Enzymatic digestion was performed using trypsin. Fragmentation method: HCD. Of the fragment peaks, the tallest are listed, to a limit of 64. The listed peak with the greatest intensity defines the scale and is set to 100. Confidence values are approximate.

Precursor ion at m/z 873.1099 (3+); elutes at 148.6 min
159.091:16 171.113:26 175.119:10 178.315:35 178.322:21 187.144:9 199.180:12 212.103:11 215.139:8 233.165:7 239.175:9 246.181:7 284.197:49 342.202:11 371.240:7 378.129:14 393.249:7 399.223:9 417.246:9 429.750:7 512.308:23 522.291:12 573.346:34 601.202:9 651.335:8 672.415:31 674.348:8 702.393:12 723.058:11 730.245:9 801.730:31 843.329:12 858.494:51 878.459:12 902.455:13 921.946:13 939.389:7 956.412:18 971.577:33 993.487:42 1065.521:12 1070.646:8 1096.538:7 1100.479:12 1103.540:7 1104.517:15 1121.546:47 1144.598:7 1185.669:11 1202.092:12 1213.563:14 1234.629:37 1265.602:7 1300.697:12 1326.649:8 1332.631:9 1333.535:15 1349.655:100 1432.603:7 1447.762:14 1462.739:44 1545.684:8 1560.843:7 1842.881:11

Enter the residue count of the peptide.
Length: 22 residues.

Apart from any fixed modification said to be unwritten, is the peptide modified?
Yes (carbamidomethylation on C6).

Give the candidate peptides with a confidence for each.
LTPNNC[Carbamidomethyl]DELLFDDVLWVAQAKR
Posterior probability: 99%

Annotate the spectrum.
  175.12 y(1)+
  573.35 y(5)+
  672.42 y(6)+
  858.49 y(7)+
  429.75 y(7)++
  971.58 y(8)+
  1070.65 y(9)+
  1185.67 y(10)+
  1300.70 y(11)+
  1447.76 y(12)+
  1560.84 y(13)+
  1096.54 y(18)++
  1202.09 y(20)++
  801.73 y(20)+++
  215.14 b(2)+
  187.14 a(2)+
  284.20 a(3)+
  378.13 internal FDD
  601.20 internal PNNC[Carbamidomethyl]D
  730.25 internal PNNC[Carbamidomethyl]DE
  159.09 imm. W